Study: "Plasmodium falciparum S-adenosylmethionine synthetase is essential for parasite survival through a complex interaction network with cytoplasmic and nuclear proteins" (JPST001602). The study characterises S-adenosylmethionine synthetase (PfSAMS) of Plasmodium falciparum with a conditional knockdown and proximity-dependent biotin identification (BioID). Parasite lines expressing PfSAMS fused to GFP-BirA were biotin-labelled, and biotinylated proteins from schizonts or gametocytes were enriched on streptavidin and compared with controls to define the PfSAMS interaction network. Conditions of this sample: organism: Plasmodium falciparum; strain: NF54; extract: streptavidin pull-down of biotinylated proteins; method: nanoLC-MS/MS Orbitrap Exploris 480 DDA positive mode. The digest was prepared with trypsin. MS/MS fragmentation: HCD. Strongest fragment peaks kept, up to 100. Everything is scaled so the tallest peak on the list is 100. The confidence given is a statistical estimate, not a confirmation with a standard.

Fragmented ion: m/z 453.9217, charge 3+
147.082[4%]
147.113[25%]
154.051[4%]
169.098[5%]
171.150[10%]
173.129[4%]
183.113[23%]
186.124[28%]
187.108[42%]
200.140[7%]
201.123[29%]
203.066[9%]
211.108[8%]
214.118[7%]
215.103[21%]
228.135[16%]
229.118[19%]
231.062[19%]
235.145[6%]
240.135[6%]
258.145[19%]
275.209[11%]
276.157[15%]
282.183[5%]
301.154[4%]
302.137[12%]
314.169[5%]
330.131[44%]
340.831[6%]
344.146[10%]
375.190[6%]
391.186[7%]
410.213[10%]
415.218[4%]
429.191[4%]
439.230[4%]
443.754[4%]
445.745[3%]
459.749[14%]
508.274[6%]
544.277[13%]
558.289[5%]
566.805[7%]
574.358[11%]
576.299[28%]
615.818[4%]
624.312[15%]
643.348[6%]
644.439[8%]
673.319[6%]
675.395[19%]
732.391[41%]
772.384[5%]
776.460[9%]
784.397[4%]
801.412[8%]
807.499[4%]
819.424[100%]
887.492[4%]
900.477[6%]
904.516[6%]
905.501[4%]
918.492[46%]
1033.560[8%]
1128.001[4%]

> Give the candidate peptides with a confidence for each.
LNVEQTTGEIKK
Estimated confidence: 0.99
Not ruled out: n/a

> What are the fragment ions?
147.113 y1, 200.140 a2, 211.108 b2-NH3, 228.135 b2, 275.209 y2, 443.754 y8-H2O^2, 508.274 y9-H2O^2, 566.805 y10^2, 574.358 y5, 675.395 y6, 776.460 y7, 887.492 y8-NH3, 904.516 y8, 1033.560 y9
Probably co-isolated: IDDVVSGVGKDEK [z=3] - 229.118 b2, 276.157 y2, 344.146 b3, 391.186 y3, 576.299 y5, 732.391 y7, 819.424 y8, 918.492 y9